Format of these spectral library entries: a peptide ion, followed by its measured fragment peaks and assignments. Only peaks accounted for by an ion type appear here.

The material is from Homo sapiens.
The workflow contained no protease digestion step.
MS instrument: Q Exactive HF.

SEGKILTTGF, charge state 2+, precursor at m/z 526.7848
836.4882,27.91 "y8"
729.4131,10.59 "b7"
628.3691,18.63 "b6"
515.2823,7.39 "b5"
425.2050,8.53 "y4"
402.1965,5.72 "b4"
324.1556,10.85 "y3"
223.1087,65.04 "y2"
217.0827,30.00 "b2"
203.1037,8.84 "internal-TT"
189.0878,54.00 "a2"
186.1243,6.94 "internal-GK"
166.0869,100.00 "y1"
159.0772,7.98 "internal-TG"
120.0814,61.91 "immonium F"
86.0973,14.09 "immonium L/I"
84.0816,11.96 "immonium K-NH3"
74.0611,13.15 "immonium T"
Reliability: 0.99